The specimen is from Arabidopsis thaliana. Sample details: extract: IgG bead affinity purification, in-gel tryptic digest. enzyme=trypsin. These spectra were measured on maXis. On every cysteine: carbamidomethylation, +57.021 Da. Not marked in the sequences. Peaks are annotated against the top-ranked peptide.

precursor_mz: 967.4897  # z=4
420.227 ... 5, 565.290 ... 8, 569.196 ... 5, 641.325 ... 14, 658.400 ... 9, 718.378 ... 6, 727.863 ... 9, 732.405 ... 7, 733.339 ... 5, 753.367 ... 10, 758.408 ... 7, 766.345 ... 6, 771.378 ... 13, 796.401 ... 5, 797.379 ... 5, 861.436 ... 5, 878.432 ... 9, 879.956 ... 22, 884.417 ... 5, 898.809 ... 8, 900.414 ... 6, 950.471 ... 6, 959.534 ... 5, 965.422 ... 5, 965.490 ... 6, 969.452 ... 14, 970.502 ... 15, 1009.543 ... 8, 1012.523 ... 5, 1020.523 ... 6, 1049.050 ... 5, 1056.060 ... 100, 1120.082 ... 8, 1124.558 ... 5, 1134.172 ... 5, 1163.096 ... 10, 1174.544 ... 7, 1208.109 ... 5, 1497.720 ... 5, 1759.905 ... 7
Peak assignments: 879.956: y15++ | 1056.060: y19++ | 1120.082: y20++ | 898.809: y25+++ | 641.325: b7 | 884.417: b9
Best candidate: SATPNAVDQTSTPLASSQPAAIPDSLTTLSEYLNHLR
Match confidence: 0.60
Observed mass: 3865.930 Da